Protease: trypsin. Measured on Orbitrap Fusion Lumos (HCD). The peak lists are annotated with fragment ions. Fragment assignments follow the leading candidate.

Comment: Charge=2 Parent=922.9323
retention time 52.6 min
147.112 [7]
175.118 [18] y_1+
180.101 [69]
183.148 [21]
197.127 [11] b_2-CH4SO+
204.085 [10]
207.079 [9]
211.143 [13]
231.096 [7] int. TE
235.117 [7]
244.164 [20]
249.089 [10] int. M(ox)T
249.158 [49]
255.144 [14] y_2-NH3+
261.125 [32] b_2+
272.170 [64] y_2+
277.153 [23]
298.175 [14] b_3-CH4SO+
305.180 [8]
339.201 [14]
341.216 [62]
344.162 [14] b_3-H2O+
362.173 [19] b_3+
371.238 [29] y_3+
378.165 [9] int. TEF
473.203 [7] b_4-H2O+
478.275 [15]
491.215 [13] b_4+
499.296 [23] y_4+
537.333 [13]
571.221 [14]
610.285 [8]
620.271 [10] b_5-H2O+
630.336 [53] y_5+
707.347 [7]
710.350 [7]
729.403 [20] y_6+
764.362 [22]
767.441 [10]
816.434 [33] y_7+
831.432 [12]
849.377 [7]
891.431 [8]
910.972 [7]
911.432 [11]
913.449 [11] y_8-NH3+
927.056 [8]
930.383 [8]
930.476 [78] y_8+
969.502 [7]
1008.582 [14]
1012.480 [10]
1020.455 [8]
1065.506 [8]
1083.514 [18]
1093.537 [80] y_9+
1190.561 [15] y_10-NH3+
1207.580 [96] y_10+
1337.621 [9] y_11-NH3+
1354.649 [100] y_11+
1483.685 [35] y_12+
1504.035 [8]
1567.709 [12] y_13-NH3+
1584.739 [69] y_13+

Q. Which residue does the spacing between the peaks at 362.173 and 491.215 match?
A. That is a gap of 129.042, so it matches glutamate (E) (residue mass 129.043).

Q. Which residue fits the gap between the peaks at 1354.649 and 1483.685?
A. Spacing 129.036 -> glutamate (E), residue mass 129.043.

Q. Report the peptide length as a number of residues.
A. A total of 15 residues.

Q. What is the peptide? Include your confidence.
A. LM(ox)TEFNYNSVMQVPR - 99%

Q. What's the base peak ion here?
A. The peak at m/z 1354.649 is the ion y_11+, which here means the last 11 residues (FNYNSVMQVPR), charge 1+.